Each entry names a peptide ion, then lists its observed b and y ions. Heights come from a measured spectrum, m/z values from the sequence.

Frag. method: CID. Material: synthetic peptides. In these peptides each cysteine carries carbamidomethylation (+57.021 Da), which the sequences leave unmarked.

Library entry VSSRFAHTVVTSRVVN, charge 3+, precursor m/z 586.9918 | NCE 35
187.108(3%)(b2) 232.129(4%)(y2) 244.153(8%)(y4++) 274.140(2%)(b3) 289.158(3%)(b5++)
331.198(3%)(y3) 338.193(1%)(y6++) 387.727(3%)(y7++) 393.206(20%)(b7++) 430.241(9%)(b4)
437.261(5%)(y8++) 443.730(44%)(b8++) 487.299(17%)(y4) 493.264(53%)(b9++) 542.799(92%)(b10++)
556.315(22%)(y10++) 574.331(58%)(y5) 577.309(98%)(b5) 593.322(4%)(b11++) 636.838(5%)(b12++)
648.346(10%)(b6) 665.367(5%)(y12++) 675.378(71%)(y6) 714.889(11%)(b13++) 743.418(6%)(y13++)
764.423(31%)(b14++) 774.447(100%)(y7) 785.405(24%)(b7) 786.934(17%)(y14++) 813.957(83%)(b15++)
830.450(17%)(y15++) 873.515(26%)(y8) 886.453(4%)(b8) 974.563(12%)(y9) 985.521(4%)(b9)
1084.590(1%)(b10)

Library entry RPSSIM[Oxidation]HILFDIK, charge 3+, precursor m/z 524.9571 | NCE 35
147.113(1%)(y1) 171.100(1%)(b3++) 188.116(1%)(y3++) 254.161(1%)(b2) 260.197(26%)(y2)
271.158(1%)(b5++) 318.192(1%)(y5++) 341.193(4%)(b3) 344.676(2%)(b6++) 374.734(1%)(y6++)
375.224(2%)(y3) 413.205(13%)(b7++) 428.225(4%)(b4) 443.263(5%)(y7++) 469.747(21%)(b8++)
541.309(4%)(b5) 573.323(3%)(y9++) 599.824(4%)(b10++) 635.376(14%)(y5) 657.337(100%)(b11++)
660.355(3%)(y11++) 688.345(7%)(b6) 708.881(3%)(y12++) 713.879(3%)(b12++) 748.460(5%)(y6)
825.404(4%)(b7) 885.519(2%)(y7) 938.488(1%)(b8) 1032.555(1%)(y8) 1051.572(1%)(b9)

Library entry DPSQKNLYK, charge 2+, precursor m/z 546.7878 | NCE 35
213.087(1%)(b2) 269.155(1%)(y4++) 300.119(1%)(b3) 310.176(1%)(y2) 333.203(1%)(y5++)
392.203(1%)(b7++) 397.232(1%)(y6++) 423.260(1%)(y3) 428.178(1%)(b4) 440.748(7%)(y7++)
473.735(1%)(b8++) 489.274(100%)(y8++) 537.303(3%)(y4) 556.273(1%)(b5) 665.398(2%)(y5)
670.315(1%)(b6) 783.400(1%)(b7) 793.457(2%)(y6) 880.489(1%)(y7) 946.463(1%)(b8)
977.541(1%)(y8)

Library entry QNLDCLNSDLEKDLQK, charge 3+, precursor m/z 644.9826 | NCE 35
243.109(9%)(b2) 252.145(2%)(y4++) 275.171(3%)(y2) 316.192(3%)(y5++) 356.193(9%)(b3)
388.255(13%)(y3) 437.256(11%)(y7++) 471.220(7%)(b4) 494.769(6%)(y8++) 503.282(8%)(y4)
538.285(20%)(y9++) 595.307(56%)(y10++) 631.250(17%)(b5) 631.377(17%)(y5) 651.849(14%)(y11++)
731.864(81%)(y12++) 744.334(6%)(b6) 760.420(9%)(y6) 773.346(12%)(b13++) 789.377(100%)(y13++)
845.919(50%)(y14++) 858.377(36%)(b7) 873.504(6%)(y7) 893.917(13%)(b15++) 902.941(11%)(y15++)
988.531(2%)(y8) 1060.436(4%)(b9) 1075.563(5%)(y9) 1189.606(2%)(y10)

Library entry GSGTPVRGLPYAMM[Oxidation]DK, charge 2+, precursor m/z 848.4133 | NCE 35
262.140(7%)(y2) 303.130(2%)(b4) 400.183(1%)(b5) 409.175(9%)(y3) 413.233(1%)(b9++)
499.251(8%)(b6) 521.241(1%)(y9++) 540.216(14%)(y4) 543.291(3%)(b11++) 599.291(4%)(y10++)
611.253(14%)(y5) 644.329(7%)(b13++) 655.352(9%)(b7) 697.352(22%)(y12++) 712.374(5%)(b8)
717.847(6%)(b14++) 747.876(5%)(y13++) 774.316(8%)(y6) 775.361(18%)(b15++) 776.387(6%)(y14++)
819.903(15%)(y15++) 825.458(100%)(b9) 871.369(48%)(y7) 922.510(4%)(b10) 984.453(3%)(y8)
1041.474(10%)(y9) 1085.574(29%)(b11) 1156.611(45%)(b12) 1197.575(10%)(y10) 1287.651(38%)(b13)
1296.644(1%)(y11) 1393.697(10%)(y12) 1434.687(14%)(b14) 1549.714(22%)(b15) 1551.766(1%)(y14)

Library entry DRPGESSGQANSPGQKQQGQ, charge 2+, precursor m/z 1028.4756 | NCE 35
332.156(1%)(y3) 369.188(1%)(b3) 426.210(2%)(b4) 460.215(2%)(y4) 493.220(1%)(b10++)
536.263(1%)(y10++) 550.242(1%)(b11++) 555.252(7%)(b5) 588.310(7%)(y5) 593.758(1%)(b12++)
635.810(1%)(y12++) 642.284(2%)(b6) 664.321(1%)(y13++) 670.795(1%)(b14++) 716.369(1%)(y6)
729.316(2%)(b7) 734.824(1%)(b15++) 751.353(1%)(y15++) 773.390(4%)(y7) 786.338(2%)(b8)
844.385(1%)(y17++) 862.901(9%)(b17++) 870.443(42%)(y8) 892.912(2%)(y18++) 914.396(12%)(b9)
926.930(18%)(b18++) 955.441(10%)(b19++) 957.475(15%)(y9) 970.962(100%)(y19++) 985.433(14%)(b10)
1071.518(11%)(y10) 1099.476(21%)(b11) 1142.555(7%)(y11) 1186.508(36%)(b12) 1270.613(1%)(y12)
1283.561(1%)(b13) 1327.635(3%)(y13) 1340.583(4%)(b14) 1414.667(2%)(y14) 1468.641(10%)(b15)
1501.699(5%)(y15) 1596.736(11%)(b16) 1630.742(1%)(y16) 1687.763(1%)(y17) 1724.795(2%)(b17)
1784.816(6%)(y18) 1909.875(1%)(b19)

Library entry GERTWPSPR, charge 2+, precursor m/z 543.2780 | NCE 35
175.119(6%)(y1) 187.071(2%)(b2) 222.614(1%)(b4++) 228.632(1%)(y4++) 272.172(6%)(y2)
343.172(12%)(b3) 359.204(5%)(y3) 364.180(1%)(b6++) 372.195(2%)(y6++) 444.220(7%)(b4)
450.246(100%)(y7++) 456.222(76%)(b8++) 456.257(76%)(y4) 514.767(7%)(y8++) 630.299(17%)(b5)
642.336(26%)(y5) 727.352(3%)(b6) 743.383(37%)(y6) 814.384(29%)(b7) 899.485(1%)(y7)
911.437(7%)(b8)

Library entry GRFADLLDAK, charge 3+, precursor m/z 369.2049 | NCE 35
147.113(3%)(y1) 167.092(1%)(y3++) 181.103(1%)(b3++) 214.130(2%)(b2) 216.621(2%)(b4++)
218.150(12%)(y2) 223.634(21%)(y4++) 274.135(20%)(b5++) 280.176(26%)(y5++) 330.677(87%)(b6++)
333.177(100%)(y3) 337.690(10%)(y6++) 361.198(13%)(b3) 373.208(6%)(y7++) 387.219(61%)(b7++)
432.235(9%)(b4) 444.732(19%)(b8++) 446.261(95%)(y4) 480.251(4%)(b9++) 524.793(3%)(y9++)
547.262(20%)(b5) 559.345(14%)(y5) 660.346(18%)(b6) 674.372(4%)(y6)

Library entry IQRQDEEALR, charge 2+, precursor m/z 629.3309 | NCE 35
242.150(5%)(b2) 288.203(3%)(y2) 359.240(40%)(y3) 385.693(1%)(b6++) 398.251(15%)(b3)
430.709(1%)(y7++) 450.215(2%)(b7++) 485.733(6%)(b8++) 488.283(42%)(y4) 508.760(16%)(y8++)
526.310(6%)(b4) 542.275(4%)(b9++) 572.789(7%)(y9++) 617.325(100%)(y5) 641.337(97%)(b5)
732.352(18%)(y6) 770.379(34%)(b6) 860.411(27%)(y7) 899.422(51%)(b7) 970.459(29%)(b8)
1016.512(1%)(y8) 1083.543(42%)(b9) 1144.571(1%)(y9)

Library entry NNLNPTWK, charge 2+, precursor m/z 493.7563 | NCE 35
147.113(2%)(y1) 229.093(45%)(b2) 266.150(2%)(y4++) 323.171(1%)(y5++) 333.192(8%)(y2)
342.177(49%)(b3) 379.713(5%)(y6++) 434.240(3%)(y3) 436.735(14%)(y7++) 456.220(39%)(b4)
531.293(90%)(y4) 553.273(2%)(b5) 645.336(100%)(y5) 654.321(2%)(b6) 758.420(93%)(y6)
840.400(6%)(b7) 872.462(4%)(y7)

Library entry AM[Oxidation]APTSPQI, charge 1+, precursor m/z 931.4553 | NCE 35
260.160(1%)(y2) 290.117(1%)(b3) 357.213(32%)(y3) 387.170(1%)(b4) 444.245(10%)(y4)
488.217(2%)(b5) 545.293(1%)(y5) 575.249(66%)(b6) 642.346(100%)(y6) 672.302(3%)(b7)
713.383(65%)(y7) 800.361(38%)(b8) 860.418(1%)(y8)

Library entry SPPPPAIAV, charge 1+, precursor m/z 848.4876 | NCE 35
282.145(1%)(b3) 302.207(1%)(y3) 373.245(1%)(y4) 379.198(2%)(b4) 470.297(3%)(y5)
476.250(10%)(b5) 547.287(7%)(b6) 567.350(10%)(y6) 660.372(17%)(b7) 664.403(100%)(y7)
731.409(11%)(b8) 761.456(3%)(y8)